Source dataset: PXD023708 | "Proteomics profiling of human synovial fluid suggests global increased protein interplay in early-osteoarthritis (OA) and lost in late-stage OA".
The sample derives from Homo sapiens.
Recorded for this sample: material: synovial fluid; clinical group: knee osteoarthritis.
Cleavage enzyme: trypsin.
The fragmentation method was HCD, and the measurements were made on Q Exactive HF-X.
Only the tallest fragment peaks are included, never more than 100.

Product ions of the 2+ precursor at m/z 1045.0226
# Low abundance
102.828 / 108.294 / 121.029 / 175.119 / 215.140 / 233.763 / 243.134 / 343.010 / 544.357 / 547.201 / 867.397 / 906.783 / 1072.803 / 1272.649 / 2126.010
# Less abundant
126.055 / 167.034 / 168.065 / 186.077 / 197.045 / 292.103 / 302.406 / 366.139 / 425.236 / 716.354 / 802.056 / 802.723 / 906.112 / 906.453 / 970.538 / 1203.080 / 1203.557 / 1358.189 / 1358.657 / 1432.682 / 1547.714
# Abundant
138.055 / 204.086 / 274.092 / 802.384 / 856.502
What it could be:
* EILSVDC[Carbamidomethyl]STNNPSQAK[Carbamidomethyl]LR, 0.40
Precursor neutral mass: 2088.031 Da
Ions assigned: 175.12 y1 | 544.36 y4 | 856.50 y7 | 970.54 y8 | 1272.65 y11 | 1432.68 y12 | 1547.71 y13 | 243.13 b2 | 425.24 b4-18 | 215.14 a2